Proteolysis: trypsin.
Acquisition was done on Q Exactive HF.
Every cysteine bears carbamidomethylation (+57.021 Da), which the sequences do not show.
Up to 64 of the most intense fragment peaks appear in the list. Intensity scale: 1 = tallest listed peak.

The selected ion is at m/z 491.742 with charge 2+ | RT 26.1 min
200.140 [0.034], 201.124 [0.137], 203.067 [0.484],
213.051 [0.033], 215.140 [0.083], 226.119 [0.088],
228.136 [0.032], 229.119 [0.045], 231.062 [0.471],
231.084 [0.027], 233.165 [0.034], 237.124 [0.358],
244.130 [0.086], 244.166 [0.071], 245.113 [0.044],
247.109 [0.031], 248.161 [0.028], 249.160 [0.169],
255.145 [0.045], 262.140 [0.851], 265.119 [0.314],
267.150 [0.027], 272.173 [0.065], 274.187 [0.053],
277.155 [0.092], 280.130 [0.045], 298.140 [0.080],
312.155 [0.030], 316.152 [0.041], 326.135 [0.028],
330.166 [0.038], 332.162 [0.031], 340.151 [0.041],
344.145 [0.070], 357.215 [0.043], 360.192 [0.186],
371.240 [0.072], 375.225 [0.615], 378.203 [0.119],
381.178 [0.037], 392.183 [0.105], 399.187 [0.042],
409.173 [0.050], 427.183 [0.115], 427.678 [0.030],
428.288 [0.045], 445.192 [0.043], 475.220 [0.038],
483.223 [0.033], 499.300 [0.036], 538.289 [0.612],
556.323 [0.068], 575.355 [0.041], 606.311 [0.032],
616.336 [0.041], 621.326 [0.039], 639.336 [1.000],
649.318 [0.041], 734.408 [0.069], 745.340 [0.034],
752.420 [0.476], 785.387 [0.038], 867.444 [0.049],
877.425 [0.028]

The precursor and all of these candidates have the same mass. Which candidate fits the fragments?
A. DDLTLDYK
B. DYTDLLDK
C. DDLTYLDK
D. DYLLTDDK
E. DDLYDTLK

The answer is C.

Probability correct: 99%
Identified fragments: 262.140 y2+, 375.225 y3+, 538.289 y4+, 639.336 y5+, 752.420 y6+, 867.444 y7+, 231.062 b2+, 344.145 b3+, 445.192 b4+, 244.130 y2-H2O+, 245.113 y2-NH3+, 357.215 y3-H2O+, 621.326 y5-H2O+, 734.408 y6-H2O+, 213.051 b2-H2O+, 326.135 b3-H2O+, 427.183 b4-H2O+, 203.067 a2+, 316.152 a3+, 483.223 p-NH3++, 201.124 DL-CO internal, 215.140 LT internal, 229.119 DL internal, 237.124 TY-CO internal, 247.109 TY-H2O internal, 249.160 YL-CO internal, 265.119 TY internal, 277.155 YL internal, 312.155 DLT-H2O internal, 330.166 DLT internal, 360.192 LTY-H2O internal, 378.203 LTY internal, 392.183 YLD internal